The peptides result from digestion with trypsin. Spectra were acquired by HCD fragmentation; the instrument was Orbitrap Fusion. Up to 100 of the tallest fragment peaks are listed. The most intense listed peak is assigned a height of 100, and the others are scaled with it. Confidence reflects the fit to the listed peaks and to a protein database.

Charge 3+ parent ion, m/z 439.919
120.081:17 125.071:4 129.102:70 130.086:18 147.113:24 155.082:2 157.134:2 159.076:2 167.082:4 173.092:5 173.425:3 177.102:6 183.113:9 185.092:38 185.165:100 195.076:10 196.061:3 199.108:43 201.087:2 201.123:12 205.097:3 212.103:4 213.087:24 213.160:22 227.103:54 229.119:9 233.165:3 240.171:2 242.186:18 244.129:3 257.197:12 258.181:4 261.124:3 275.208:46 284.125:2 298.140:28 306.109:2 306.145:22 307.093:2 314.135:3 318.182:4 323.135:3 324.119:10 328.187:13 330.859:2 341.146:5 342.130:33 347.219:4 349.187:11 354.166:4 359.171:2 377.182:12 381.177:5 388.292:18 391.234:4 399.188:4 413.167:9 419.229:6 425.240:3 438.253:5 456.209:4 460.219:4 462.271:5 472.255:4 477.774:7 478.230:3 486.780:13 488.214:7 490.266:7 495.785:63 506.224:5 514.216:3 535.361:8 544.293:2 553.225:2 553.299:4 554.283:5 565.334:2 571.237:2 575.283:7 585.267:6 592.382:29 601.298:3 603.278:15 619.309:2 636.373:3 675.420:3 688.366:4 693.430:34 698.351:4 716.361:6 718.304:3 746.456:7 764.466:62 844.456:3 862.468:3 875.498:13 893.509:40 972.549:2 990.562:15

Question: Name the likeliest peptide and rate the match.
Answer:
1) VLDPEATGFIKK, probability 99%

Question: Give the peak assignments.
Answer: 147.113 y1; 275.208 y2; 388.292 y3; 535.361 y4; 592.382 y5; 693.430 y6; 347.219 y6(2+); 764.466 y7; 893.509 y8; 990.562 y9; 495.785 y9(2+); 330.859 y9(3+); 553.299 y10(2+); 213.160 b2; 328.187 b3; 425.240 b4; 554.283 b5; 129.102 y1-H2O; 130.086 y1-NH3; 257.197 y2-H2O; 258.181 y2-NH3; 675.420 y6-H2O; 746.456 y7-H2O; 875.498 y8-H2O; 438.253 y8-H2O(2+); 972.549 y9-H2O; 486.780 y9-H2O(2+); 544.293 y10-H2O(2+); 185.165 a2; 155.082 AT-H2O internal; 159.076 TG internal; 173.092 AT internal; 177.102 GF-CO internal; 185.092 DP-CO internal; 199.108 PE-CO internal; 201.087 EA internal; 201.123 LD-CO internal; 205.097 GF internal; 213.087 DP internal; 227.103 PE internal; 229.119 LD internal; 242.186 IK internal; 298.140 PEA internal; 306.145 TGF internal; 318.182 GFI internal; 324.119 DPE-H2O internal; 342.130 DPE internal; 377.182 ATGF internal; 399.188 PEAT internal; 413.167 DPEA internal; 419.229 TGFI internal; 456.209 PEATG internal; 603.278 PEATGF internal; 120.081 Imm-F